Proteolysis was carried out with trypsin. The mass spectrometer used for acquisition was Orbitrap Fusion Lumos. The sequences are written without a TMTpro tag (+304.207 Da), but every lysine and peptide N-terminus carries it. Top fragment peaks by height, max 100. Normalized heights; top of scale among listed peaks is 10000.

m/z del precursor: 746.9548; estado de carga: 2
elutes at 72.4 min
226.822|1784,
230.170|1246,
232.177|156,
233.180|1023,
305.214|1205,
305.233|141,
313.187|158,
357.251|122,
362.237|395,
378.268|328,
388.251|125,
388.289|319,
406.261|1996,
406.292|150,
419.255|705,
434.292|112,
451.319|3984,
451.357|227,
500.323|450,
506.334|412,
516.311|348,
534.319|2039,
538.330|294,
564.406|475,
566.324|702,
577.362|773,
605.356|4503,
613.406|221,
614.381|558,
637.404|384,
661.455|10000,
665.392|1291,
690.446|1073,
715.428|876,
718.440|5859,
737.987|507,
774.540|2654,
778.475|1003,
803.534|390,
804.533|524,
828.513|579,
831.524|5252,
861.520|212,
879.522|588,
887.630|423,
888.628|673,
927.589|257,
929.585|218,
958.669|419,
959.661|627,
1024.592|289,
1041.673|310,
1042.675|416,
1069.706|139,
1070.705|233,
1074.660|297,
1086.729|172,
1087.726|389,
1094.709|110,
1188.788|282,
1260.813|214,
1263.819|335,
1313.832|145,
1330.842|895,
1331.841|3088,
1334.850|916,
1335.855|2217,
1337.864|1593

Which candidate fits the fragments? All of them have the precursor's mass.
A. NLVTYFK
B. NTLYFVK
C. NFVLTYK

Option C. b and y ions that find a matching peak: 3 for A, 3 for B and 10 for C.

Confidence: 99%
Labelled peaks:
| m/z | ion |
|---|---|
| 451.319 | y1 |
| 614.381 | y2 |
| 715.428 | y3 |
| 828.513 | y4 |
| 927.589 | y5 |
| 419.255 | b1 |
| 566.324 | b2 |
| 665.392 | b3 |
| 778.475 | b4 |
| 879.522 | b5 |
| 434.292 | y1-NH3 |
| 861.520 | b5-H2O |
| 538.330 | a2 |
| 637.404 | a3 |
| 305.214 | cleaved tag |
Likely interfering peptide: TQAILPLK [z=2] - b2 534.319, y2 564.406, b3 605.356, y3 661.455, b4 718.440, y4 774.540, b5 831.524